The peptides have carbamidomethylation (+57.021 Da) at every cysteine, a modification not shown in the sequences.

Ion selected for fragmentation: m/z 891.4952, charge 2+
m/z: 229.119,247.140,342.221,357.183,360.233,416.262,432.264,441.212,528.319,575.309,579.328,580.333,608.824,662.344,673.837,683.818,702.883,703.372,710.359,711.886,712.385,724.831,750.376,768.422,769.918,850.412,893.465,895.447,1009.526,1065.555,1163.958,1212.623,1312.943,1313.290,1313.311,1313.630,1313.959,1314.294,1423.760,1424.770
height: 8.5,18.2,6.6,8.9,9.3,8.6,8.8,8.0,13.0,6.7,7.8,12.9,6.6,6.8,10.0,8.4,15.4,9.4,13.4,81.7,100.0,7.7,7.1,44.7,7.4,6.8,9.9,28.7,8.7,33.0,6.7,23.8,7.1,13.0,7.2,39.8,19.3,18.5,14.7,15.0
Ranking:
* FVLPLFGLGQMYLQR (firm, 99%)
Mods: none; Formula: C86H132N20O19S; Explained intensity: 58%; Precursor neutral mass: 1780.976 Da; Stretches of unproven order: F1-V2, P4-L5, G7-L8, G9-Q10, L13-R15
Ion assignments:
712.39  y12^2 isotope
711.89  y12^2
768.42  y13^2
1065.56  y9
895.45  y7
1212.62  y10
247.14  b2
710.36  y5
528.32  int(PLFGL)
703.37  y12-NH3^2
360.23  b3
416.26  y3
579.33  y4
342.22  b3-H2O

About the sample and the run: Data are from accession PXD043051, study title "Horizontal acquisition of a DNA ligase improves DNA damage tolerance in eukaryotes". The biological source of the sample is Adineta vaga. Sample conditions: material: whole animal soluble protein extract. Peptides were generated by digestion with trypsin. Recorded on timsTOF Pro.